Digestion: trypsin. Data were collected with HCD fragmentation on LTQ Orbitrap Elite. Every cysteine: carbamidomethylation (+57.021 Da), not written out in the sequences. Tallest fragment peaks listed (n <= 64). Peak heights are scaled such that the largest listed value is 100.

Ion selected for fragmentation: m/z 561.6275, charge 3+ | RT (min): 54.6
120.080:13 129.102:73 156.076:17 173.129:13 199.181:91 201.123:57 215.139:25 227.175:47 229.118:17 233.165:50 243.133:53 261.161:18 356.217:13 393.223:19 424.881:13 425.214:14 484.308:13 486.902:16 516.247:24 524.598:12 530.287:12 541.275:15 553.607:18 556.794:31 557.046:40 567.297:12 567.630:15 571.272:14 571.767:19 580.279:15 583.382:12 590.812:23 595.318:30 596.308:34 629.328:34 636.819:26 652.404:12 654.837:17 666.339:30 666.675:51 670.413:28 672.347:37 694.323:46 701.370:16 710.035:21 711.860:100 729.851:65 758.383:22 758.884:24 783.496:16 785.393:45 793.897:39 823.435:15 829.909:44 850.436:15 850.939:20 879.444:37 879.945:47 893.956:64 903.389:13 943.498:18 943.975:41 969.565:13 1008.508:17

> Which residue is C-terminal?
Histidine [H].

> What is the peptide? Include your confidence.
LFNQVEIRPEMIGH, firm, 99%

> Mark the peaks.
y12++: 711.860
a2: 233.165
y13++: 785.393
y10++: 590.812
b2: 261.161
y11++: 654.837
y1: 156.076
y4++: 229.118
y9++: 541.275
imm(F): 120.080

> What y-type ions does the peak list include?
y1, y4, y9, y10, y11, y12 and y13.